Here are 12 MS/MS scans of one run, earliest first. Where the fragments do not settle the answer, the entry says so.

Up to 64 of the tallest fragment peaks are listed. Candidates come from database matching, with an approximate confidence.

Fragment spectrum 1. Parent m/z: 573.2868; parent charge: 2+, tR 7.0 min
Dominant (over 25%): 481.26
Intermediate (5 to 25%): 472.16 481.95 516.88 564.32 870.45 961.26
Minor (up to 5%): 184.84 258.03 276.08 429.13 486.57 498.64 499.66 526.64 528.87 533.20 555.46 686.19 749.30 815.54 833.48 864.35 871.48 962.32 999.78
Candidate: IAPDTDKEEK
How sure: near certain, 99%
Bonds covered: 5 of 9
Protein: Acetate kinase (ackA, A0ABQ0EBJ5)
Observed mass: 1144.559 Da
Explained peaks: 184.84 (b2) | 258.03 (y2-H2O) | 276.08 (y2) | 472.16 (y8-H2O^2) | 481.26 (y8^2) | 516.88 (y9^2) | 533.20 (y4) | 564.32 (precursor-H2O^2) | 749.30 (y6) | 870.45 (b8) | 871.48 (b8 M+1) | 961.26 (y8) | 962.32 (y8 M+1)

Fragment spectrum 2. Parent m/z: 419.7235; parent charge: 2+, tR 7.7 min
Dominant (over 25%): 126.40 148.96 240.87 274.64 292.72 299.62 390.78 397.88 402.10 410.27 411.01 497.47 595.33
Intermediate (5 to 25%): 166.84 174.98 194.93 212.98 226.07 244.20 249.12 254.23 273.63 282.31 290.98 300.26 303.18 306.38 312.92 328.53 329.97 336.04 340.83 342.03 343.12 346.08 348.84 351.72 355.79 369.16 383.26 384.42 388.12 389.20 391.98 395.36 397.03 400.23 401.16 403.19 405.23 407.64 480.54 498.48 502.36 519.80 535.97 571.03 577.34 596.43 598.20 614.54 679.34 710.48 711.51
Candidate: (pyro)-QETPRPK
How sure: toss-up, 55%
Competing matches: none of these (toss-up, 45%)
Observed mass: 837.432 Da
Explained peaks: 212.98 (a2) | 226.07 (y2-H2O) | 240.87 (b2) | 244.20 (y2) | 249.12 (y4^2) | 299.62 (y5^2) | 342.03 (b3) | 383.26 (y3-NH3) | 384.42 (y3-NH3 M+1) | 400.23 (y3) | 411.01 (precursor-H2O^2) | 497.47 (y4) | 498.48 (y4 M+1) | 577.34 (b5-H2O) | 595.33 (b5) | 596.43 (b5 M+1) | 598.20 (y5)

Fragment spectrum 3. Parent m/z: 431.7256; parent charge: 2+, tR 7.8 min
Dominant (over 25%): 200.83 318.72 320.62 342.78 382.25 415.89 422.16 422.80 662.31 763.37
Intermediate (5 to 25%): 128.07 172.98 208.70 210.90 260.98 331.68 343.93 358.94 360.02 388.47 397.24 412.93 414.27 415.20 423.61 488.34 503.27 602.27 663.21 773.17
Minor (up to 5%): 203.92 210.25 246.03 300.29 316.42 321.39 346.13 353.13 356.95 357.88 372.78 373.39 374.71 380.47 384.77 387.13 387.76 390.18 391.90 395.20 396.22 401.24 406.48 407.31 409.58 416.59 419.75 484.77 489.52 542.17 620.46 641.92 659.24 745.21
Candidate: VTC(pam)QVGGK
How sure: very likely, 95%
Bonds covered: 6 of 7
Protein: Polyribonucleotide nucleotidyltransferase (pnp, A0ABQ0EBN0)
Observed mass: 861.437 Da
Explained peaks: 200.83 (b2) | 260.98 (y3) | 331.68 (y6^2) | 360.02 (y4) | 382.25 (y7^2) | 422.80 (precursor-H2O^2) | 488.34 (y5) | 489.52 (y5 M+1) | 503.27 (b4) | 602.27 (b5) | 659.24 (b6) | 662.31 (y6) | 663.21 (y6 M+1) | 763.37 (y7)

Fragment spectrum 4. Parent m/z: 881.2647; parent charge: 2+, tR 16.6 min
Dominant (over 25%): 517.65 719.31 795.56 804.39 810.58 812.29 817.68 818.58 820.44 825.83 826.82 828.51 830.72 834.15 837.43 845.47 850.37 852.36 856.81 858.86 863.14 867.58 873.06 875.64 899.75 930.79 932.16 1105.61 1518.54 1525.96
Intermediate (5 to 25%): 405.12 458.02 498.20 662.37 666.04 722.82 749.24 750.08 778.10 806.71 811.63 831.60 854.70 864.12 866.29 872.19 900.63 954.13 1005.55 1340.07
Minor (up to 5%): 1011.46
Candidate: no reliable match
Observed mass: 1760.515 Da

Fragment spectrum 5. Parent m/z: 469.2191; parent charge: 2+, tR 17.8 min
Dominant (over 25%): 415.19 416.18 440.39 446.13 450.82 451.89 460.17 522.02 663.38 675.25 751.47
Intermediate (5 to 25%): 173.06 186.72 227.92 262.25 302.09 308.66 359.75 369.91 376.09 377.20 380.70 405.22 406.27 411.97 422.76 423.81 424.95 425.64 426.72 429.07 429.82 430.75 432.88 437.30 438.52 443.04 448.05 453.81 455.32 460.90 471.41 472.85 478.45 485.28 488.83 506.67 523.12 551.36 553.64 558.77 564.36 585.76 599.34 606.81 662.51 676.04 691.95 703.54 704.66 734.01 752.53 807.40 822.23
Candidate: SVDNPYSR
How sure: likely, 65%
Competing matches: none of these (long shot, 35%)
Observed mass: 936.424 Da
Explained peaks: 186.72 (b2) | 302.09 (b3) | 376.09 (y6^2) | 416.18 (b4) | 425.64 (y7^2) | 460.17 (precursor-H2O^2) | 522.02 (y4) | 523.12 (y4 M+1) | 734.01 (y6-NH3) | 751.47 (y6) | 752.53 (y6 M+1)

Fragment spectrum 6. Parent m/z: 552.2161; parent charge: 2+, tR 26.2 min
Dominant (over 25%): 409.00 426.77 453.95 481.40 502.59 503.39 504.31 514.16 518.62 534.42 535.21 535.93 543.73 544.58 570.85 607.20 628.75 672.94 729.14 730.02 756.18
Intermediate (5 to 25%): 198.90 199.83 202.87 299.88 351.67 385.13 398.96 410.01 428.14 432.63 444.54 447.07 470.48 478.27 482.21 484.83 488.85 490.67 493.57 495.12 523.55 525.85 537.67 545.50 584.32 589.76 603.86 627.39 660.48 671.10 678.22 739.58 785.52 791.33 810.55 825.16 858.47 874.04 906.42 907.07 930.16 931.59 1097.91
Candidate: not identified
Observed mass: 1102.418 Da

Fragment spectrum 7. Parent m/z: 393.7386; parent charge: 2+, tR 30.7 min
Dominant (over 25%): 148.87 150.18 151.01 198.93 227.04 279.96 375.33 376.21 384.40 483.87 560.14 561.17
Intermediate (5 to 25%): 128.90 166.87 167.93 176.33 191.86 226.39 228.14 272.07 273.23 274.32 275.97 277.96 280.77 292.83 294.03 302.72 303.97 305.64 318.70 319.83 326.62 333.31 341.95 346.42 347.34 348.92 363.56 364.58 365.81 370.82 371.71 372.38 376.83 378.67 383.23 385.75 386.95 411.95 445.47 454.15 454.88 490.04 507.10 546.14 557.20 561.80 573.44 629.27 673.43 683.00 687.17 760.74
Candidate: unassigned
Observed mass: 785.463 Da

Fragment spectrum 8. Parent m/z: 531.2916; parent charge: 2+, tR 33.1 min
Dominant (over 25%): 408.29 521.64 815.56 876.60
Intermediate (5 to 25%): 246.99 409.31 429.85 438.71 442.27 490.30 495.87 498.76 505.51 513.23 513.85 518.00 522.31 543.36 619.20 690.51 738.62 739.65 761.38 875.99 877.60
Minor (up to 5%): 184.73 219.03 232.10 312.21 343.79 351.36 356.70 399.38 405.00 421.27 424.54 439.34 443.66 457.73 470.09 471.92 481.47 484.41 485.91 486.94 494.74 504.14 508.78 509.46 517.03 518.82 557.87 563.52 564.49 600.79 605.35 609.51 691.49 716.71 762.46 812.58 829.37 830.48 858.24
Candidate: no confident match
Observed mass: 1060.569 Da

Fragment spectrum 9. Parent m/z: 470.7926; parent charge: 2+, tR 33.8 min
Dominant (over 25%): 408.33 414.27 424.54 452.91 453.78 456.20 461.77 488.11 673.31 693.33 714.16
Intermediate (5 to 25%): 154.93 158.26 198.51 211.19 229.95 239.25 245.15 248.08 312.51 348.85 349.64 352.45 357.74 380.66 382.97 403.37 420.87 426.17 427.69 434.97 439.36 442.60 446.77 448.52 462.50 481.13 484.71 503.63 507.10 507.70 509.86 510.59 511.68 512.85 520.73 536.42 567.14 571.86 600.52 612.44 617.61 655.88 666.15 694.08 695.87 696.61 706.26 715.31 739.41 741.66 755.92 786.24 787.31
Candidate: unassigned
Observed mass: 939.571 Da

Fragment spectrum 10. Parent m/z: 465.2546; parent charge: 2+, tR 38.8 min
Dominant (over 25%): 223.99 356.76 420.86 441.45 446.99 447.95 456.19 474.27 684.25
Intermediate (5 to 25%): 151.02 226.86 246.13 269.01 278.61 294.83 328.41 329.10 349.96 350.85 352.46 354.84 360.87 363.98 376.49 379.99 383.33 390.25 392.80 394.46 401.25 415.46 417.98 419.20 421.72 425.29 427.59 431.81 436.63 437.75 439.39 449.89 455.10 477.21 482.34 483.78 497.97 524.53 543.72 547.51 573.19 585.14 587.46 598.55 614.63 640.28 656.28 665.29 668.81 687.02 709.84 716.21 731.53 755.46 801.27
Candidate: GADLVEVAR
How sure: very likely, 90%
Bonds covered: 7 of 8
Protein: OmpA family protein (Defa_02150, A0ABQ0E4T6)
Observed mass: 928.495 Da
Explained peaks: 246.13 (y2) | 329.10 (a4) | 401.25 (y7^2) | 436.63 (y8^2) | 474.27 (y4) | 573.19 (y5) | 585.14 (b6) | 656.28 (a7) | 684.25 (b7) | 755.46 (b8) | 801.27 (y7)

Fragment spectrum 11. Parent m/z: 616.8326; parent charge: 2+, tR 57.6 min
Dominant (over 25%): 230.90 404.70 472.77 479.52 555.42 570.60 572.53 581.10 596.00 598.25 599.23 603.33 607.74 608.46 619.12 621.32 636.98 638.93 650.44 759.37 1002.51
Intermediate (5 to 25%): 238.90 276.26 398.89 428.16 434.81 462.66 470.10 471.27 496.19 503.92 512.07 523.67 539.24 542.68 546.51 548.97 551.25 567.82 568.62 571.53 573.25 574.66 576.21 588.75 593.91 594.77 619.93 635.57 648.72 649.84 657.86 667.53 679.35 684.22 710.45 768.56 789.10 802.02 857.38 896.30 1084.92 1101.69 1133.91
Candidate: no confident match
Observed mass: 1231.651 Da

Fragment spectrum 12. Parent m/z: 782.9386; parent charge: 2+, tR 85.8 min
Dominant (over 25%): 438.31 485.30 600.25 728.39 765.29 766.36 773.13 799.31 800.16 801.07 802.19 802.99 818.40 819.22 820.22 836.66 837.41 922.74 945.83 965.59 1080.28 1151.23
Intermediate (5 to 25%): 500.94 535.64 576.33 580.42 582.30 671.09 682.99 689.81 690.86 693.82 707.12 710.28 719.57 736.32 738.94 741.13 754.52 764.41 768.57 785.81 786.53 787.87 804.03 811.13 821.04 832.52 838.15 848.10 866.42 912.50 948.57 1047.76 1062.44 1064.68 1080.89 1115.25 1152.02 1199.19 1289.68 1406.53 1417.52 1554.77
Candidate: GENISVQAPALPLQK
How sure: near certain, 99%
Bonds covered: 8 of 14
Protein: Large ribosomal subunit protein bL25 (rplY, A0ABQ0E720)
Observed mass: 1563.863 Da
Explained peaks: 485.30 (y4) | 500.94 (b5) | 576.33 (y11^2) | 580.42 (y5-H2O) | 582.30 (b6-H2O) | 600.25 (b6) | 689.81 (y13^2) | 710.28 (b7-H2O) | 728.39 (b7) | 754.52 (y14^2) | 766.36 (y7) | 799.31 (b8) | 800.16 (b8 M+1) | 837.41 (y8) | 948.57 (y9-NH3) | 965.59 (y9) | 1062.44 (b11-H2O) | 1064.68 (y10) | 1080.28 (b11)

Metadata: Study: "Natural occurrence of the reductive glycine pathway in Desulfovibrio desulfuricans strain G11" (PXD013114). The biological material was derived from Desulfovibrio falkowii. Sample conditions: strain: G11 (DSM 7057); material: cells; medium: heterotrophic (acetate/H2/CO2/sulphate); time: late exponential phase. Digestion of the proteins employed trypsin. Run on LTQ Orbitrap, fragmented with CID. Fragment masses are of low resolution, good to about 0.5 m/z.